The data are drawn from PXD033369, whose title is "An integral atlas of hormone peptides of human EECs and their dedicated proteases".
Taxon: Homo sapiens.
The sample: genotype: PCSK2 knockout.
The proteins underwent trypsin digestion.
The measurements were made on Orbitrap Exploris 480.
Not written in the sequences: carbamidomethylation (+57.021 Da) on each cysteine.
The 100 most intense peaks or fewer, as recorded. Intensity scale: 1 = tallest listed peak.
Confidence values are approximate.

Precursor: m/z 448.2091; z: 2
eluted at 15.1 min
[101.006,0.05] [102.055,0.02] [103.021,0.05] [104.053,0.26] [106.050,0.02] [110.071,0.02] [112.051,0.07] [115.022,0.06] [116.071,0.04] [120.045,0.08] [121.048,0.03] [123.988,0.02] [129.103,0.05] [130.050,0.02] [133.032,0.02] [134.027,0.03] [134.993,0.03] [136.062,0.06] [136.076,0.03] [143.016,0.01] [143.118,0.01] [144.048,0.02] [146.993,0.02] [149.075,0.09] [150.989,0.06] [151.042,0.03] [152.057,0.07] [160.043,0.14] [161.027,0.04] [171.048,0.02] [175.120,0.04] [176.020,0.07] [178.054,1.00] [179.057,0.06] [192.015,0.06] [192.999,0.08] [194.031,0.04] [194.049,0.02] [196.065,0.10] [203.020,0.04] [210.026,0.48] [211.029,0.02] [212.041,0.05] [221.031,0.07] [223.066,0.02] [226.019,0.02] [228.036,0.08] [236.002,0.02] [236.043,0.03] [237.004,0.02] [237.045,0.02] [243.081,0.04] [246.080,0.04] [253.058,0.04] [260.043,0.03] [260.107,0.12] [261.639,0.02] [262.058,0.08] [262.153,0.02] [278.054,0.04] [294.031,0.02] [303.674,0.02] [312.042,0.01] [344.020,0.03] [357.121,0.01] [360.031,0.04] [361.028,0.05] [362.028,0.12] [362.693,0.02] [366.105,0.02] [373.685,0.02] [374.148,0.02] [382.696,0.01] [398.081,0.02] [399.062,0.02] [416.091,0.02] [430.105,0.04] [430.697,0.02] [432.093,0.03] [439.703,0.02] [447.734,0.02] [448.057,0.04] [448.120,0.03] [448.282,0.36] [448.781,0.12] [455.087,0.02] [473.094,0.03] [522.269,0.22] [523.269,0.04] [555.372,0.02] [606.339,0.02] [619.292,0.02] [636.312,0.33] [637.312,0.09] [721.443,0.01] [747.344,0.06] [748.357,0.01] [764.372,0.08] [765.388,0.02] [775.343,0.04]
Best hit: MQNPYSR (0.95)
Modifications: none
Elemental formula: C37H58N12O12S
Theoretical neutral mass: 894.4018 Da
Precursor mass error: +2.1 ppm
Cleavages seen: 5 of 6
Species: Homo sapiens
Order not shown by the fragments: P4-Y5
Fragment annotation:
immonium M	104.053
immonium Y	136.076
y1	175.120
b2-NH3	243.081
b2	260.107
y4^2	261.639
y2	262.153
b3-NH3	357.121
y6-H2O^2	373.685
b3	374.148
y4	522.269
y4 M+1	523.269
y5-NH3	619.292
y5	636.312
y5 M+1	637.312
y6-NH3	747.344
y6	764.372